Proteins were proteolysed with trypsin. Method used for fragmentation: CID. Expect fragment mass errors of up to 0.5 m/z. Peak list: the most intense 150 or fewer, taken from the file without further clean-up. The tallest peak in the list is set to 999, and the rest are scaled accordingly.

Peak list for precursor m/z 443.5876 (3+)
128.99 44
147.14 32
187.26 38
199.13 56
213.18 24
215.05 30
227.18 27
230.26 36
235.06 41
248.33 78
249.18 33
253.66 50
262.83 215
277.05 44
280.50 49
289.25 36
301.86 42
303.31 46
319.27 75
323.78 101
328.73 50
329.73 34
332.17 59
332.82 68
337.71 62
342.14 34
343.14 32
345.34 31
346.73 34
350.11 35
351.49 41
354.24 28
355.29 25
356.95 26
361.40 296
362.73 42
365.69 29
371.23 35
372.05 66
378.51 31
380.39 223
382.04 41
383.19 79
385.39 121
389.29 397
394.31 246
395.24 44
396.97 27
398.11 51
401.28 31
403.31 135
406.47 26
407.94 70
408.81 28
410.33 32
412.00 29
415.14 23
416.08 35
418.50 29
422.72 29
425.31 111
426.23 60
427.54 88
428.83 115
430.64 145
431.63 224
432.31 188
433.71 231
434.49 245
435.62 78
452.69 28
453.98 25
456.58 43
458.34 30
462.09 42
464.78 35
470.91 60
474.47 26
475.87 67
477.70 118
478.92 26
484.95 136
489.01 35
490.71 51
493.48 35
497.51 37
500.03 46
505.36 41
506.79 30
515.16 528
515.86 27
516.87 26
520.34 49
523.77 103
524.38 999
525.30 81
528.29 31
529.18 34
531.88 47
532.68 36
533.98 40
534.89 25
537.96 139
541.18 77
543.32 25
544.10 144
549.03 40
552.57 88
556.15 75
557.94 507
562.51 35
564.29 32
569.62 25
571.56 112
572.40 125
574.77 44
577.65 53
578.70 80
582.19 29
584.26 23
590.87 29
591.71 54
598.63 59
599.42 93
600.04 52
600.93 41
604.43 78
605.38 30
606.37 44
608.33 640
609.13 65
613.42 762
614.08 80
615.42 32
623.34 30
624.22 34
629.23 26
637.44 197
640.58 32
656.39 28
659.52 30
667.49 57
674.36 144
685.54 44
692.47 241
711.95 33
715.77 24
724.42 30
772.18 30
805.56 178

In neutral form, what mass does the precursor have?
M = (m/z − 1.00728) × 3 = 1327.741 Da.

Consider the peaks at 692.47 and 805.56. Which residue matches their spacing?
Peak-to-peak difference 113.09; matches leucine or isoleucine (L/I), residue mass 113.08.

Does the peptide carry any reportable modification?
No, none to report.

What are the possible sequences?
LTKDFSIYLTK, probability 0.99

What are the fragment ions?
524.38 is y4 | 608.33 is y10 2+ | 557.94 is y9 2+ | 361.40 is y3 | 394.31 is b7-H2O 2+ | 692.47 is b6 | 262.83 is y4 2+ | 637.44 is y5 | 805.56 is b7 | 484.95 is b8 2+ or y8-H2O 2+ | 403.31 is b7 2+ | 599.42 is y10-H2O 2+ | 525.30 is y4 isotope | 458.34 is b4

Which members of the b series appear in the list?
b4, b6 and b7.